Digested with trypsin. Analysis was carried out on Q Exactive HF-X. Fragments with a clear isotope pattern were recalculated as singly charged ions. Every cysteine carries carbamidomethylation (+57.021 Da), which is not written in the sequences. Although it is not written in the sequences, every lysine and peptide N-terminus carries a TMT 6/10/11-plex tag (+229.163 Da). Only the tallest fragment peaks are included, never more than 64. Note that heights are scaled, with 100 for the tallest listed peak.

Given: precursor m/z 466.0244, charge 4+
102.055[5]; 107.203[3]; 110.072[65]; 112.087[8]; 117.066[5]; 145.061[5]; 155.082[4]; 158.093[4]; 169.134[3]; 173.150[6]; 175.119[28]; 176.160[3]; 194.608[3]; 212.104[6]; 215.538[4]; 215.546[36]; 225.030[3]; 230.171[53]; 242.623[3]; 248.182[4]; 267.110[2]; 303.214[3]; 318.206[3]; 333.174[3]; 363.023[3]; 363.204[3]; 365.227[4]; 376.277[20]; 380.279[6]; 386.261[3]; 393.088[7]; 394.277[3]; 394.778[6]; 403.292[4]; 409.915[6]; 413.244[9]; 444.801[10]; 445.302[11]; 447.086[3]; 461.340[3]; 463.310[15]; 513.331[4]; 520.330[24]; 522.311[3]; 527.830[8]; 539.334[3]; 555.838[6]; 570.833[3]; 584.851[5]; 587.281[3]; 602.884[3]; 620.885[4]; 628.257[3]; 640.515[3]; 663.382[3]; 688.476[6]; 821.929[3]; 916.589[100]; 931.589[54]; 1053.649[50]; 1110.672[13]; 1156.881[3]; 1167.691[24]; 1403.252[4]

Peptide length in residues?
The peptide is 12 residues long.

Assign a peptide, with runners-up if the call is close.
TKVEHGGSSGSK, high, 99%

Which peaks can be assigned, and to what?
[(102.055, "imm. E"), (110.072, "imm. H"), (117.066, "GS-28 internal"), (145.061, "GS internal"), (230.171, "tag ion"), (267.110, "EH internal"), (376.277, "y1"), (394.277, "b3^2"), (445.302, "y2-18"), (463.310, "y2"), (520.330, "y3"), (555.838, "b6^2"), (688.476, "b2"), (916.589, "b4"), (1053.649, "b5"), (1110.672, "b6"), (1167.691, "b7")]

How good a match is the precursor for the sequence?
+0.6 ppm, based on a calculated m/z of 466.0241.

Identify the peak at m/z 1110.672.
The signal at m/z 1110.672 corresponds to b6, namely the first 6 residues (TKVEHG), charge 1+.